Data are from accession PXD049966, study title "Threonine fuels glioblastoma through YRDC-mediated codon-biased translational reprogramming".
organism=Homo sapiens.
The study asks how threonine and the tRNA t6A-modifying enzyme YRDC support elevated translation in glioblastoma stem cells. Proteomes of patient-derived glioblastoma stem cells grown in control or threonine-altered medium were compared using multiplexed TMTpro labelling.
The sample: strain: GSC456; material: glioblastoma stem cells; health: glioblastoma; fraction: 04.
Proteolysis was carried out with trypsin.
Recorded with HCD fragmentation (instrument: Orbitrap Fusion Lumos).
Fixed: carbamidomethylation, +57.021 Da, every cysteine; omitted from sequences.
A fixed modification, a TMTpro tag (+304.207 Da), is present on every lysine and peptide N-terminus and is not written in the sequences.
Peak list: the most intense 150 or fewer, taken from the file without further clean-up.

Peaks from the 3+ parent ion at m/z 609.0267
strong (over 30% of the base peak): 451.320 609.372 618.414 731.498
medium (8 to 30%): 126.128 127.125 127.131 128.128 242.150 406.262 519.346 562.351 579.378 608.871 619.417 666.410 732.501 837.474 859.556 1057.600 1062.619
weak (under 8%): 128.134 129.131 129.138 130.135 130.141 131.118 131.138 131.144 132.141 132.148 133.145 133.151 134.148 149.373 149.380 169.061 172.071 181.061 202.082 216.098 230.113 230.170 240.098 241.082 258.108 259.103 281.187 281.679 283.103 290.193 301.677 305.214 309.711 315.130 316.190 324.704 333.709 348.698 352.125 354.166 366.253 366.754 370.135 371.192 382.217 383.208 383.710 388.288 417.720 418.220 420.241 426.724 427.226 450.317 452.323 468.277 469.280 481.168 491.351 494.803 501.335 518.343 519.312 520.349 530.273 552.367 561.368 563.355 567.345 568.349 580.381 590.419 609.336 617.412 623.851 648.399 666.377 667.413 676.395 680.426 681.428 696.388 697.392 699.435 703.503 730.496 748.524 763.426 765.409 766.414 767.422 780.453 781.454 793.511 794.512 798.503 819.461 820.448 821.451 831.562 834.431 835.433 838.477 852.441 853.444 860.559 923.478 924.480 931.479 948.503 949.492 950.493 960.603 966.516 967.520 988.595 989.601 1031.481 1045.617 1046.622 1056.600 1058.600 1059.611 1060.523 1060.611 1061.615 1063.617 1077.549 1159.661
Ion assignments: y1 at 451.32 | y2 at 579.38 | y2^2+ at 290.19 | y3 at 666.41 | y3^2+ at 333.71 | y4 at 780.45 | y5 at 837.47 | y6 at 966.52 | b1 at 406.26 | b2 at 519.35 | b3 at 618.41 | b4 at 731.50 | b5 at 859.56 | b6 at 988.60 | b7 at 1045.62 | b8 at 1159.66 | y2-H2O at 561.37 | y2-NH3 at 562.35 | y2-NH3^2+ at 281.68 | y3-H2O at 648.40 | y3-H2O^2+ at 324.70 | y4-NH3 at 763.43 | y4-NH3^2+ at 382.22 | y5-H2O at 819.46 | y5-NH3 at 820.45 | y6-H2O at 948.50 | y6-NH3 at 949.49 | y7-NH3 at 1077.55 | b2-H2O at 501.34 | a2 at 491.35 | a3 at 590.42 | a4 at 703.50 | a5 at 831.56 | a6 at 960.60 | int. GN at 172.07 | int. NS at 202.08 | int. SQ at 216.10 | int. QE-CO at 230.11 | int. QE-H2O at 240.10 | int. LQ at 242.15 | int. QE at 258.11 | int. GNS at 259.10 | int. QEG at 315.13 | int. LQE at 371.19 | cleaved tag at 305.21 | reporter at 126.13 | reporter at 127.13 | reporter at 127.13 | reporter at 128.13 | reporter at 128.13 | reporter at 129.13 | reporter at 129.14 | reporter at 130.14 | reporter at 130.14 | reporter at 131.14 | reporter at 131.14 | reporter at 132.14 | reporter at 132.15 | reporter at 133.15 | reporter at 133.15 | reporter at 134.15 | y1 isotope at 452.32 | b2 isotope at 520.35 | y2-NH3 isotope at 563.36 | y2 isotope at 580.38 | b3 isotope at 619.42 | y3 isotope at 667.41 | b4 isotope at 732.50 | y4 isotope at 781.45 | y5-NH3 isotope at 821.45 | y5 isotope at 838.48 | b5 isotope at 860.56 | y6-NH3 isotope at 950.49 | y6 isotope at 967.52 | b6 isotope at 989.60 | b7 isotope at 1046.62
Match: TIVLQEGNSQK (confident)
Elemental formula: C67[13C]14H139N17[15N]4O25 | Monoisotopic mass: 1824.0602 Da | Precursor mass error: -1.1 ppm | Explained intensity: 64% | Bond coverage: 10 of 10 | Protein match: Kinetochore protein Nuf2 (NUF2, Q9BZD4) | Observed mass: 1824.058 Da | Order not fixed by the main ion series: none